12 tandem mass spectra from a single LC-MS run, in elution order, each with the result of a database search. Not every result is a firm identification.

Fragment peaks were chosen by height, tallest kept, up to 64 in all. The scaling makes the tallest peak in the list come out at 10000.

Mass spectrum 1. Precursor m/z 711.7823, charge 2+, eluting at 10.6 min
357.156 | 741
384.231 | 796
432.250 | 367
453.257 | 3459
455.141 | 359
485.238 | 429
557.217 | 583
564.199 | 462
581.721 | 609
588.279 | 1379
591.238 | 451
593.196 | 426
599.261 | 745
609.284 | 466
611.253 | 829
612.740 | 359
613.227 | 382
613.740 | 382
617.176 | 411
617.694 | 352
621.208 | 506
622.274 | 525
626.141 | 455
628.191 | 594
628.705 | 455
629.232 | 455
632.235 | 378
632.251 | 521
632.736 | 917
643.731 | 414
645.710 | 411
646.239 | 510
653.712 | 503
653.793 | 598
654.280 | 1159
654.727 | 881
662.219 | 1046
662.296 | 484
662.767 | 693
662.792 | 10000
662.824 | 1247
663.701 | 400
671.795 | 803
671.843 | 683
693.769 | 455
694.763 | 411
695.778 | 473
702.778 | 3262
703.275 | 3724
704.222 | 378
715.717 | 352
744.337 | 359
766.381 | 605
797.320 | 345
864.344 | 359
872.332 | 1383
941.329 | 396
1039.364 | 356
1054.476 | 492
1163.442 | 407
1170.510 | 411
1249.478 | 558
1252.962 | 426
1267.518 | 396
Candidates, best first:
1) RNIS[Phospho]PESSDNSH: very high
PTMs: phosphorylation on S4
Molecular formula: C52H84N19O26P
Intensity explained: 50%
Bond coverage: 6 of 11
Protein: La-related protein 1B (LARP1B, Q659C4)
Residues: 903-914
Assigned peaks:
ion	m/z
y3	357.156
b3	384.231
b4-H3PO4	453.257
y4-NH3	455.141
b10-H2O²⁺	581.721
y6	646.239
precursor-H3PO4²⁺	662.792
precursor-H2O²⁺	702.778
precursor-NH3²⁺	703.275
b7-H3PO4	766.381
b7	864.344
y8	872.332
b10-NH3	1163.442
b11-H2O	1249.478
b11	1267.518

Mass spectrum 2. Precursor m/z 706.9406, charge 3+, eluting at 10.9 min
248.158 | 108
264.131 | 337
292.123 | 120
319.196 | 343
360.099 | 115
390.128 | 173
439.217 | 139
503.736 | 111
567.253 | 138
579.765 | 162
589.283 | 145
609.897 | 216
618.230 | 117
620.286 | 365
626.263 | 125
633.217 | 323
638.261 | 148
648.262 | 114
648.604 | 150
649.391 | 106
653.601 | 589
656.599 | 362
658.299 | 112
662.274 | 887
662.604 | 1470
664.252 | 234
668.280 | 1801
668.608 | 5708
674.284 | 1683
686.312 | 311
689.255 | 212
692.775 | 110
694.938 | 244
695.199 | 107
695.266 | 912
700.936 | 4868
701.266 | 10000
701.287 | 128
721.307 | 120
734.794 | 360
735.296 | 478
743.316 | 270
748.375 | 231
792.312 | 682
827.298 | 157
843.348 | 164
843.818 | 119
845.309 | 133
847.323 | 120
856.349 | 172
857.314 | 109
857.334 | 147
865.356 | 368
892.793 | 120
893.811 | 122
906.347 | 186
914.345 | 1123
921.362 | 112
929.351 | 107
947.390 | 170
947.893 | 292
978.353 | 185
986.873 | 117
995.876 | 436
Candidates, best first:
1) QYDEDGHTS[Phospho]EEKEGDATK: moderate
2) QYDEDGHT[Phospho]SEEKEGDATK: very low
Protein: Kinesin light chain 4 (KLC4, Q9NSK0)
Residues: 155-172
Assigned peaks for the leading candidate:
ion	m/z
y2	248.158
a2	264.131
y3	319.196
b3-NH3	390.128
y8²⁺	439.217
y9²⁺	503.736
y16³⁺	609.897
y6	620.286
b5-H2O	633.217
y17³⁺	664.252
precursor-H3PO4³⁺	674.284
precursor-H2O³⁺	700.936
precursor-NH3³⁺	701.266
b12-H3PO4²⁺	701.287
y13²⁺	734.794
y13²⁺+i	735.296
y14-H3PO4²⁺	743.316
y7	748.375
y14²⁺	792.312
b7-H2O	827.298
b7	845.309
y16-H3PO4²⁺	865.356
y16²⁺	914.345
b17-NH3²⁺	978.353
b17²⁺	986.873
y17²⁺	995.876

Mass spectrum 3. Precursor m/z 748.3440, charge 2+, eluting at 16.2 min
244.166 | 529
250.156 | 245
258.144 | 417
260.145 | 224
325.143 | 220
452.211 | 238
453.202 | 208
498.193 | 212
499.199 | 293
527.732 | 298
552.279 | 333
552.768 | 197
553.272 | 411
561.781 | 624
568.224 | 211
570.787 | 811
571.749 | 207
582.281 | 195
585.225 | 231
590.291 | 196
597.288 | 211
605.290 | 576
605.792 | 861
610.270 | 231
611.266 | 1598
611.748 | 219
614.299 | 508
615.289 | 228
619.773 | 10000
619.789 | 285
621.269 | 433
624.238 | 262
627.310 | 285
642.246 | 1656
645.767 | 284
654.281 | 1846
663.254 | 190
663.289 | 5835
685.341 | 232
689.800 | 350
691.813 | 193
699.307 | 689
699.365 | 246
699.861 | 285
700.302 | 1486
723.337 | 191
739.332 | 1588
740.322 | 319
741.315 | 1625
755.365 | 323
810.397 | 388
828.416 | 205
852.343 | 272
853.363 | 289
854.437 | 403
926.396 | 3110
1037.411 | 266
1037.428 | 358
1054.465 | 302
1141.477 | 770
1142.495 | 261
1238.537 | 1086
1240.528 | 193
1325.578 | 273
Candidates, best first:
1) VASPSQGQVGSSS[Phospho]PK: moderate
2) VASPSQGQVGSS[Phospho]SPK: very low
Protein: Plakophilin-4 (PKP4, Q99569)
Residues: 325-339
Assigned peaks for the leading candidate:
ion	m/z
y2	244.166
b3	258.144
y4	498.193
y10²⁺	527.732
b6-H2O	552.279
y12-H3PO4²⁺	570.787
y5	585.225
y12-NH3²⁺	611.266
y13-H3PO4²⁺	614.299
y12²⁺	619.773
y6-H2O	624.238
b7	627.310
y6	642.246
y13-H2O²⁺	654.281
y13²⁺	663.289
y14-H2O²⁺	689.800
precursor-H3PO4²⁺	699.365
precursor-H3PO4²⁺+i	699.861
precursor-H2O²⁺	739.332
y7	741.315
b8	755.365
y9-H3PO4	828.416
y8-NH3	852.343
b9	854.437
y9	926.396
y10-NH3	1037.428
y10	1054.465
y11	1141.477
y12	1238.537
y13	1325.578

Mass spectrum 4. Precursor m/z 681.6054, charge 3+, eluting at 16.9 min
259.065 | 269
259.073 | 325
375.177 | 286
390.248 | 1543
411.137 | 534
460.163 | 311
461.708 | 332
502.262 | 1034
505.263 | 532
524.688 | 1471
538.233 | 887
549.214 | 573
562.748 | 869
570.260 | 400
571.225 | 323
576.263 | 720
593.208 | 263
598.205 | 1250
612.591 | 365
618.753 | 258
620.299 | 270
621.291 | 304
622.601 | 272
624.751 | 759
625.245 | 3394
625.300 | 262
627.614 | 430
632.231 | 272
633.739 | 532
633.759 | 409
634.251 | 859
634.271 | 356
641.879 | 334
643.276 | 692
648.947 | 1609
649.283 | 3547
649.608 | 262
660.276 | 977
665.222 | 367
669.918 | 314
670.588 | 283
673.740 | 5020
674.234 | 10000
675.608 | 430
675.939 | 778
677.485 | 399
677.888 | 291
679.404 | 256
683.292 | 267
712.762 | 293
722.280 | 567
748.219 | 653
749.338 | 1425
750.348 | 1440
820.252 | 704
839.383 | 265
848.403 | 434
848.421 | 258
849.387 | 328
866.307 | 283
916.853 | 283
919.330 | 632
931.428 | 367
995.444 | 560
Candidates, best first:
1) HREDS[Phospho]DVEM[Oxidation]VEDDSRK: very high
PTMs: phosphorylation on S5 and oxidation on M9
Molecular formula: C76H124N25O37PS
Intensity explained: 35%
Bond coverage: 8 of 15
Protein: DNA mismatch repair protein Mlh1 (MLH1, P40692)
Residues: 473-488
Assigned peaks:
ion	m/z
y6²⁺	375.177
y3	390.248
b7²⁺	460.163
b8²⁺	524.688
b4	538.233
b9-H3PO4²⁺	549.214
y9²⁺	562.748
b9²⁺	598.205
y5	620.299
precursor-H3PO4³⁺	648.947
precursor-H3PO4³⁺+i	649.283
precursor-CH4SO³⁺	660.276
precursor-H2O³⁺	675.608
precursor-NH3³⁺	675.939
b6-H3PO4	722.280
y6	749.338
b6	820.252
y7	848.403
b7	919.330
y8	995.444

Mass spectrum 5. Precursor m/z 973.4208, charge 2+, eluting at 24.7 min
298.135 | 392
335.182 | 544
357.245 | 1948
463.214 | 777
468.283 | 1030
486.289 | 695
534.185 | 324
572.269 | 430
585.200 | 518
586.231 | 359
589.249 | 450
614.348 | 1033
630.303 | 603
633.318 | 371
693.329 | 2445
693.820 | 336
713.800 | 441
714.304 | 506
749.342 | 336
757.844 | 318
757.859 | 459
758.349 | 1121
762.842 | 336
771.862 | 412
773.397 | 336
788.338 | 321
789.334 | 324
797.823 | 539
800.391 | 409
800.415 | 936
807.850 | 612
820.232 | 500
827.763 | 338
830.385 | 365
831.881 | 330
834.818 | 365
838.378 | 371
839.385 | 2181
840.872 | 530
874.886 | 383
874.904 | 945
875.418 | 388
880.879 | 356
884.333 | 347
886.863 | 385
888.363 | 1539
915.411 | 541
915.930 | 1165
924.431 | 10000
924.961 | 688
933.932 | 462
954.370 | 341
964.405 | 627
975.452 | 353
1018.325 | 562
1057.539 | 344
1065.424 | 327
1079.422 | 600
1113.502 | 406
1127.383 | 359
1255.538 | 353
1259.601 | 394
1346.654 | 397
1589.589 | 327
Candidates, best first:
1) VAYEGS[Phospho]DSEKGEGAEPLK: very high
PTMs: phosphorylation on S6
Molecular formula: C79H125N20O35P
Intensity explained: 62%
Bond coverage: 10 of 17
Protein: Endonuclease III-like protein 1 (NTHL1, P78549)
Residues: 58-75
Assigned peaks:
ion	m/z
internal AEP	298.135
y3	357.245
b4	463.214
y4-H2O	468.283
y4	486.289
b6-H3PO4	589.249
y6	614.348
y12²⁺	630.303
y14-H3PO4²⁺	693.329
y13²⁺	713.800
y13²⁺+i	714.304
y15-H3PO4²⁺	757.844
y15-H2O²⁺	797.823
y8	800.415
b16-H2O²⁺	834.818
y16-H3PO4²⁺	839.385
y17-H3PO4²⁺	874.904
y16²⁺	888.363
precursor-H3PO4²⁺	924.431
precursor-H2O²⁺	964.405
b9	1018.325
y10	1057.539
y12	1259.601
b15	1589.589

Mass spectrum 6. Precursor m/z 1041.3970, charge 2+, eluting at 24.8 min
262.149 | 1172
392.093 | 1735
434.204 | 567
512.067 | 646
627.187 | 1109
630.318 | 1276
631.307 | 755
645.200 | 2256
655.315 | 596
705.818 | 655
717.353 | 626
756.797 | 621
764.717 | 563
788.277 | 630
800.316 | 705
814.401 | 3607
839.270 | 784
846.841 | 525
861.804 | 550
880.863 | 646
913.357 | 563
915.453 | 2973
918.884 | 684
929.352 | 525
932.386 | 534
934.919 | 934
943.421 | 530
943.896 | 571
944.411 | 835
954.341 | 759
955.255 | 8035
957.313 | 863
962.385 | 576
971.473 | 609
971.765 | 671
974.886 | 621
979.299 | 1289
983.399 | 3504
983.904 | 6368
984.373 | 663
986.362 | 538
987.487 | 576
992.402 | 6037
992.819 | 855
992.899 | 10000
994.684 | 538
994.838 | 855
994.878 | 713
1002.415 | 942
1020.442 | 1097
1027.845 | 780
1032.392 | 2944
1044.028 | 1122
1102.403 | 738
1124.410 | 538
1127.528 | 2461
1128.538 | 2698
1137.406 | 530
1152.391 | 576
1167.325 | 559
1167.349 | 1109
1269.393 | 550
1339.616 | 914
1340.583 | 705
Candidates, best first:
1) S[Phospho]HSPSS[Phospho]PDPDTPSPVGDSR: low
2) SHS[Phospho]PSS[Phospho]PDPDTPSPVGDSR: very low
3) S[Phospho]HSPS[Phospho]SPDPDTPSPVGDSR: very low
4) SHS[Phospho]PS[Phospho]SPDPDTPSPVGDSR: very low
Protein: Stromal interaction molecule 1 (STIM1, Q13586)
Residues: 616-634
Assigned peaks for the leading candidate:
ion	m/z
y2	262.149
b3	392.093
y4	434.204
y6	630.318
b6-H3PO4	645.200
y7	717.353
y8	814.401
y17-NH3²⁺	880.863
y9	915.453
b18²⁺	954.341
b8	955.255
precursor-H3PO4²⁺	992.402
precursor-H3PO4²⁺+i	992.899
precursor-H2O²⁺	1032.392
y11	1127.528
y11+i	1128.538
b10	1167.349
y13	1339.616

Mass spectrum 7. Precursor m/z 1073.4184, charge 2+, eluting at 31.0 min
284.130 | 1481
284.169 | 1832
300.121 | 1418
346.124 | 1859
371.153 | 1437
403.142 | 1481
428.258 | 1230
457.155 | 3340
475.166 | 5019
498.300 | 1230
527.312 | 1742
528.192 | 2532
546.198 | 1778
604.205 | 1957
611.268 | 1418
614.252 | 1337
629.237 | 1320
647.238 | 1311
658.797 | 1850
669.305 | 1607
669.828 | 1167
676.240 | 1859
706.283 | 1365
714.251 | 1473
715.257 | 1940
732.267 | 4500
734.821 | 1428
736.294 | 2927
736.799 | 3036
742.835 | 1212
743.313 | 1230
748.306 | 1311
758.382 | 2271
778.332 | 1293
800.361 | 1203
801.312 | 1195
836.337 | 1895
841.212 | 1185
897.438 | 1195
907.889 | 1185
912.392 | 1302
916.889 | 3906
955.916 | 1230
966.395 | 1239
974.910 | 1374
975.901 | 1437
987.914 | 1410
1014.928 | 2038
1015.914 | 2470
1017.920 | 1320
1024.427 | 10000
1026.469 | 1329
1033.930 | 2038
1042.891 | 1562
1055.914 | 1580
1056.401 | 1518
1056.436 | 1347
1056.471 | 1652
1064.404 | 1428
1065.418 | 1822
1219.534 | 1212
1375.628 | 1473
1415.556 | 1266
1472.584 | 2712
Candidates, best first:
1) TDEEAEGPYS[Phospho]DNEMLTHK: high
PTMs: phosphorylation on S10
Molecular formula: C85H129N22O39PS
Intensity explained: 41%
Bond coverage: 8 of 17
Protein: Receptor expression-enhancing protein 3 (REEP3, Q6NUK4)
Residues: 201-218
Assigned peaks:
ion	m/z
y2	284.169
b3	346.124
b4-H2O	457.155
b4	475.166
y4	498.300
b5-H2O	528.192
b5	546.198
y11-H3PO4²⁺	658.797
b7-H2O	714.251
b7	732.267
y12²⁺	736.294
y12²⁺+i	736.799
y6	758.382
y14²⁺	836.337
precursor-H3PO4²⁺	1024.427
y9-H3PO4	1056.471
precursor-H2O²⁺	1064.404
y10-H3PO4	1219.534

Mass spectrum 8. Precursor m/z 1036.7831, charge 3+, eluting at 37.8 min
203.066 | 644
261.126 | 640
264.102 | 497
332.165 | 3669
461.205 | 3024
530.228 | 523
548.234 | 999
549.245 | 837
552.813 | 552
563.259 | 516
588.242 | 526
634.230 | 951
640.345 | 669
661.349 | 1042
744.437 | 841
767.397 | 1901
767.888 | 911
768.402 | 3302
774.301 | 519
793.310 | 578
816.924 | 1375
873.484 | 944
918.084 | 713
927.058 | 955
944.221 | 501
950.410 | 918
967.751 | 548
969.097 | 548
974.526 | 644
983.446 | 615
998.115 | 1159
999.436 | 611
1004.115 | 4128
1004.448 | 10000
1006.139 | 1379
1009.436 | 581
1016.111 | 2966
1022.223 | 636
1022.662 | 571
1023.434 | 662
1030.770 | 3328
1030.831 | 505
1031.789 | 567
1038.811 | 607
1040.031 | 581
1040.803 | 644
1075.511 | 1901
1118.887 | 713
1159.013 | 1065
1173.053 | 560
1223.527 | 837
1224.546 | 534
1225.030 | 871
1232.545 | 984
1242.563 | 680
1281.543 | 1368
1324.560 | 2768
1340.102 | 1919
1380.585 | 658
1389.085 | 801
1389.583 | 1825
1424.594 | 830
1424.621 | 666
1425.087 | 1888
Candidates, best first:
1) M[Oxidation]LAESDES[Phospho]GDEESVSQTDKTELQNTLR: moderate
2) M[Oxidation]LAESDESGDEES[Phospho]VSQTDKTELQNTLR: very low
Protein: Oxysterol-binding protein 1 (OSBP, P22059)
Residues: 186-212
Assigned peaks for the leading candidate:
ion	m/z
internal SD	203.066
b2	261.126
b3	332.165
b4	461.205
b5-H2O	530.228
b5	548.234
y6	744.437
y13²⁺	767.397
b7-H2O	774.301
y14²⁺	816.924
y7	873.484
y8	974.526
precursor-H3PO4³⁺	1004.115
precursor-H3PO4³⁺+i	1004.448
precursor-H2O³⁺	1030.770
y19²⁺	1075.511
y20²⁺	1159.013
y21²⁺	1223.527
y23²⁺	1324.560
y24-H3PO4²⁺	1340.102
y24-NH3²⁺	1380.585
y24²⁺	1389.085
y24²⁺+i	1389.583
y25²⁺	1424.594
y25²⁺+i	1425.087

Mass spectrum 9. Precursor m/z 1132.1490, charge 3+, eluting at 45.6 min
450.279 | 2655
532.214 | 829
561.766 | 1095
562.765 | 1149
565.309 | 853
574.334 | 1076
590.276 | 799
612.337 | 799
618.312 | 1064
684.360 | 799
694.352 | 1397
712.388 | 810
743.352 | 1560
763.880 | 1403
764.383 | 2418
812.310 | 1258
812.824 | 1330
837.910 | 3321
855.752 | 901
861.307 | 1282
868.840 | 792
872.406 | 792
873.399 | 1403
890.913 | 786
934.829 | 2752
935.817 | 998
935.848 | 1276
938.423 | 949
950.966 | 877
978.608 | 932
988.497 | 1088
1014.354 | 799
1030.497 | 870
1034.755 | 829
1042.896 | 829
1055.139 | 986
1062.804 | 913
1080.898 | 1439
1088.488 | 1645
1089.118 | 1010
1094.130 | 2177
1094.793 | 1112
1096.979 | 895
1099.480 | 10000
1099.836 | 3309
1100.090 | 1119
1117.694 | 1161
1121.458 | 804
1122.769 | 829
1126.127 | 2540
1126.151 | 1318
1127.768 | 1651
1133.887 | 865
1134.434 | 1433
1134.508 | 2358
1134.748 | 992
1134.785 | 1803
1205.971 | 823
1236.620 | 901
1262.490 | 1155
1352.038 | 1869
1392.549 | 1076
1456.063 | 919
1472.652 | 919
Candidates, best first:
1) DQLKEEEIHIYQFPEC[Carbamidomethyl]DS[Phospho]DEDEDFKR: high
PTMs: carbamidomethylation on C16 and phosphorylation on S18
Molecular formula: C142H209N36O57PS
Intensity explained: 35%
Bond coverage: 10 of 25
Protein: Septin-1 (SEPTIN1, Q8WYJ6)
Residues: 194-219
Assigned peaks:
ion	m/z
y3	450.279
b9²⁺	561.766
y4	565.309
b10²⁺	618.312
y5	694.352
b6	743.352
b12²⁺	763.880
b12²⁺+i	764.383
y13-H3PO4²⁺	812.310
y13²⁺	861.307
b7	872.406
y14²⁺	934.829
y7	938.423
precursor-H3PO4³⁺	1099.480
precursor-H2O³⁺	1126.127

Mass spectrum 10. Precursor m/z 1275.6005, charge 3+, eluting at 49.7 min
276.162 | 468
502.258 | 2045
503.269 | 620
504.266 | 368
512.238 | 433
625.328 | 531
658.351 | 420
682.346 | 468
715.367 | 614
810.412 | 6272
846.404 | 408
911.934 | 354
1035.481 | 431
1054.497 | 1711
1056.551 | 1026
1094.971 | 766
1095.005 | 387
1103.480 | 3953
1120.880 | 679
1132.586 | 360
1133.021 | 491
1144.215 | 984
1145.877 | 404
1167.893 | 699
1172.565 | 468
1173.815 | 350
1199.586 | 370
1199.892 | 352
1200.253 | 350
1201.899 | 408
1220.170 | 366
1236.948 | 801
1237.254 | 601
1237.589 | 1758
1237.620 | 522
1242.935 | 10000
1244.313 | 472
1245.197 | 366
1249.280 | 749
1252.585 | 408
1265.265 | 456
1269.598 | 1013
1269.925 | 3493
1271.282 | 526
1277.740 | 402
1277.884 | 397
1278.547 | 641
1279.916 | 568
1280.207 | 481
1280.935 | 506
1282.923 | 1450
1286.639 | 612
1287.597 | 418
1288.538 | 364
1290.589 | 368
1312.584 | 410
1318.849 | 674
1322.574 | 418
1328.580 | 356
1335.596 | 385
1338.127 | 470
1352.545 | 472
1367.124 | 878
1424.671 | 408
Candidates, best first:
1) NISAGS[Phospho]LGSLLGHHHGQGAESDPHVTEPLMGGVPETR: low
2) NIS[Phospho]AGSLGSLLGHHHGQGAESDPHVTEPLMGGVPETR: very low
3) NISAGSLGS[Phospho]LLGHHHGQGAESDPHVTEPLMGGVPETR: very low
Protein: Anion exchange protein 2 (SLC4A2, P04920)
Residues: 441-477
Assigned peaks for the leading candidate:
ion	m/z
y2	276.162
y4	502.258
b6-H3PO4	512.238
b7-H3PO4	625.328
y6	658.351
b8-H3PO4	682.346
y7	715.367
y15²⁺	810.412
y8	846.404
b22-H3PO4²⁺	1054.497
y10	1056.551
b22-NH3²⁺	1094.971
y21-H2O²⁺	1095.005
b22²⁺	1103.480
y35³⁺	1199.892
y36³⁺	1237.589
precursor-H3PO4³⁺	1242.935
y24²⁺	1269.598
precursor-NH3³⁺	1269.925
y12	1286.639
b13	1287.597
y25²⁺	1338.127
b14	1424.671

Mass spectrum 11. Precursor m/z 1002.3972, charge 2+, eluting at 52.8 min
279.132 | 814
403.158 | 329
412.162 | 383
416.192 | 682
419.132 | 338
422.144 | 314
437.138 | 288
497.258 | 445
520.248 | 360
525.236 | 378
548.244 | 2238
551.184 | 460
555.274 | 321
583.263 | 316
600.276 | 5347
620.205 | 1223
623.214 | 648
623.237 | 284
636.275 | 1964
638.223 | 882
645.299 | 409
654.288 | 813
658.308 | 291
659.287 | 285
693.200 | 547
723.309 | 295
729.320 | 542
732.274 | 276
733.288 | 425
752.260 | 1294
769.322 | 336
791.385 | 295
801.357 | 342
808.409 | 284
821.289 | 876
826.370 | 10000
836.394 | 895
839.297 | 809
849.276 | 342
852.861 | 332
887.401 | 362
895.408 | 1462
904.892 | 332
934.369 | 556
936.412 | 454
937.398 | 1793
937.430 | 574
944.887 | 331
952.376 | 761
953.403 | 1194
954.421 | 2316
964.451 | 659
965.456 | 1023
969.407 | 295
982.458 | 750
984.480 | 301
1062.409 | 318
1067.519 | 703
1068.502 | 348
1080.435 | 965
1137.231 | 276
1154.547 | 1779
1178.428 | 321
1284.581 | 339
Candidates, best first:
1) LS[Phospho]SS[Phospho]WESLQPEPSHPY: low
2) LSS[Phospho]S[Phospho]WESLQPEPSHPY: very low
3) LS[Phospho]S[Phospho]SWESLQPEPSHPY: very low
Protein: Spectrin beta chain, erythrocytic (SPTB, P11277)
Residues: 2122-2137
Assigned peaks for the leading candidate:
ion	m/z
y2	279.132
internal WES	403.158
y3	416.192
b4-H3PO4	437.138
internal PEPSH	548.244
y5	600.276
b5-H3PO4	623.214
internal PEPSHP	645.299
y6	729.320
b6-H3PO4	752.260
y7	826.370
b7-H3PO4	839.297
y8-H2O	936.412
y8-NH3	937.398
b8-H3PO4	952.376
precursor-H3PO4²⁺	953.403
y8	954.421
y9	1067.519
b9-H3PO4	1080.435
y10	1154.547
b9	1178.428

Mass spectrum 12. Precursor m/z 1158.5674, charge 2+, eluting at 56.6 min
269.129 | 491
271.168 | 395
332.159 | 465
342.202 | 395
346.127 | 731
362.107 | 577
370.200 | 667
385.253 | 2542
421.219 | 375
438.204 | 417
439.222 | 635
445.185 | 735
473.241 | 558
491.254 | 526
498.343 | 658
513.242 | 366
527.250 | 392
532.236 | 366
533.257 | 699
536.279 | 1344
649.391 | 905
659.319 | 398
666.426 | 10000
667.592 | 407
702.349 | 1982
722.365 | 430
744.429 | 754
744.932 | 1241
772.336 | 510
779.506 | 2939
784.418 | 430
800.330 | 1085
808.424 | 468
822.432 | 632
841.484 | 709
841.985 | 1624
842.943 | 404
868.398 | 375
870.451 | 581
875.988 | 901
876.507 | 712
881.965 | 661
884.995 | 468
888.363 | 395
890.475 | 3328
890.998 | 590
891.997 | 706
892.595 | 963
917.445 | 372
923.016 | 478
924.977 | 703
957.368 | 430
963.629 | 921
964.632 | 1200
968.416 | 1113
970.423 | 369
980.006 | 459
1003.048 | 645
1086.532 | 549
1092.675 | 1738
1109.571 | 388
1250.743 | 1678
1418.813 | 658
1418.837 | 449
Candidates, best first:
1) VAAQS[Phospho]PPS[Phospho]PASAEALLPALPLR: very high
PTMs: phosphorylation on S5 and phosphorylation on S8
Molecular formula: C97H164N26O35P2
Intensity explained: 60%
Bond coverage: 10 of 21
Protein: Centrosomal protein of 170 kDa protein B (CEP170B, Q9Y4F5)
Residues: 1541-1562
Assigned peaks:
ion	m/z
internal S[Phospho]PP	362.107
y3	385.253
b5-H3PO4	439.222
y4	498.343
b6-H3PO4	536.279
y6-NH3	649.391
y6	666.426
y15-H3PO4²⁺	744.429
y15-H3PO4²⁺+i	744.932
y7	779.506
y15-H2O²⁺	784.418
b8-H3PO4	800.330
y17-H3PO4²⁺	841.484
y17-NH3²⁺	881.965
y17²⁺	890.475
y8	892.595
y18-H3PO4²⁺	924.977
y9	963.629
b10-H3PO4	968.416
y10	1092.675
precursor-H3PO4²⁺	1109.571
y12	1250.743
y14	1418.837

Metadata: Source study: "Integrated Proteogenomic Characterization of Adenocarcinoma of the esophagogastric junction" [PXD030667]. Sample species: Homo sapiens. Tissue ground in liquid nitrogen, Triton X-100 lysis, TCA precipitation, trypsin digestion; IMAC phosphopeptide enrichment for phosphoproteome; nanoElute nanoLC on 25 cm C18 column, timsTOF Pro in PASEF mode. The digest was prepared with trypsin.